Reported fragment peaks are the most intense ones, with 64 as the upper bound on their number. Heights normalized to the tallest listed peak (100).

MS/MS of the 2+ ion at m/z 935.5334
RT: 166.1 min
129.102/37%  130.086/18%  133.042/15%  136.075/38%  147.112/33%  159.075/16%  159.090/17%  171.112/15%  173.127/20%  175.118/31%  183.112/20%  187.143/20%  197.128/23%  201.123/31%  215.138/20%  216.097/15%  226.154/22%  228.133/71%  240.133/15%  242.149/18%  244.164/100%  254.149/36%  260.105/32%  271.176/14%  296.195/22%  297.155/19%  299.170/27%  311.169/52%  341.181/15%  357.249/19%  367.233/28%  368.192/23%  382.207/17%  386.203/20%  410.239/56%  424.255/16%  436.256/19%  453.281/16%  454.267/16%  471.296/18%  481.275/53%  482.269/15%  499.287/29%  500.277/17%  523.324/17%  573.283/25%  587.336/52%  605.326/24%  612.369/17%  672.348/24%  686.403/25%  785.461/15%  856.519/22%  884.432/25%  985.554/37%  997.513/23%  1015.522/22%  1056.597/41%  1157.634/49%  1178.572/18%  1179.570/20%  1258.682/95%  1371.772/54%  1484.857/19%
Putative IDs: {"AGVASLLTTAEAVVTEIPK": "99%"}
Calculated mass: 1869.0459 Da
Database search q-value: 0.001
Taxon: Mus musculus
Peptide ends: one end was not made by the enzyme
Fragment matches:
129.102/37% [y1-18]  130.086/18% [y1-17]  133.042/15% [?]  136.075/38% [?]  147.112/33% [y1]  159.075/16% [internal-AS]  159.090/17% [?]  171.112/15% [internal-VA]  173.127/20% [internal-SL-28]  175.118/31% [?]  183.112/20% [internal-SL-18]  187.143/20% [internal-LT-28]  197.128/23% [internal-LT-18]  201.123/31% [internal-SL]  215.138/20% [internal-LT]  216.097/15% [?]  226.154/22% [y2-18]  228.133/71% [b3]  240.133/15% [?]  242.149/18% [?]  244.164/100% [y2]  254.149/36% [?]  260.105/32% [?]  271.176/14% [a4]  296.195/22% [?]  297.155/19% [?]  299.170/27% [b4]  311.169/52% [?]  341.181/15% [?]  357.249/19% [y3]  367.233/28% [?]  368.192/23% [b5-18]  382.207/17% [?]  386.203/20% [b5]  410.239/56% [?]  424.255/16% [?]  436.256/19% [?]  453.281/16% [?]  454.267/16% [?]  471.296/18% [?]  481.275/53% [b6-18]  482.269/15% [?]  499.287/29% [b6]  500.277/17% [?]  523.324/17% [?]  573.283/25% [?]  587.336/52% [y5]  605.326/24% [?]  612.369/17% [b7]  672.348/24% [?]  686.403/25% [y6]  785.461/15% [?]  856.519/22% [y8]  884.432/25% [?]  985.554/37% [y9]  997.513/23% [?]  1015.522/22% [?]  1056.597/41% [y10]  1157.634/49% [y11]  1178.572/18% [?]  1179.570/20% [?]  1258.682/95% [y12]  1371.772/54% [y13]  1484.857/19% [y14]

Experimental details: Material from Mus musculus was analysed. The sample: genotype: wild type. Peptides were produced with trypsin as the protease. Instrument = Q Exactive Plus; fragmentation = HCD.